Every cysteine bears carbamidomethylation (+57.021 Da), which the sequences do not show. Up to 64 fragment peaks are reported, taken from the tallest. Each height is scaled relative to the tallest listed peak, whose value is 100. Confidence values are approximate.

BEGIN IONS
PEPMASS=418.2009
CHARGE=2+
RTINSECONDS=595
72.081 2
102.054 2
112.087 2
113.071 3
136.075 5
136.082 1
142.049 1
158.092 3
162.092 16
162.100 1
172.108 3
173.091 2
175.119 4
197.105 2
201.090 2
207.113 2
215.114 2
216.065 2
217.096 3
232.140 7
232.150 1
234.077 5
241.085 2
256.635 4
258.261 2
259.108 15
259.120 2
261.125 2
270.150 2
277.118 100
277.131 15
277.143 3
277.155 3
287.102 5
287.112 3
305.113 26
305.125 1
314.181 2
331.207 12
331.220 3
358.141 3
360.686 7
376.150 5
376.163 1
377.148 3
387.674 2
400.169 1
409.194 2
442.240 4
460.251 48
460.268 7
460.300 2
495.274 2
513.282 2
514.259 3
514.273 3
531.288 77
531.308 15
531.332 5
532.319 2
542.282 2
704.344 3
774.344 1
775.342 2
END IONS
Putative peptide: (+26)-DYAEVGR (leaning)
Neutral mass: 834.387 Da
Peak assignments:
  175.119 y1
  232.140 y2
  331.207 y3
  460.251 y4
  531.288 y5
  142.049 b1
  305.113 b2
  376.150 b3
  158.092 y1-NH3
  215.114 y2-NH3
  314.181 y3-NH3
  442.240 y4-H2O
  513.282 y5-H2O
  514.259 y5-NH3
  287.102 b2-H2O
  358.141 b3-H2O
  277.118 a2
  409.194 precursor-H2O++
  72.081 immonium V
  102.054 immonium E
  112.087 immonium R-NH3
  136.075 immonium Y

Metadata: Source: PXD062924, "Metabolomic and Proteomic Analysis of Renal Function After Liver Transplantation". Organism of origin: Homo sapiens. The sample: run type: pooled QC; method: iterative MS/MS, 8 µl injection, HSA/immunoglobulin depleted. The digesting enzyme was trypsin. Fragmentation was done with CID.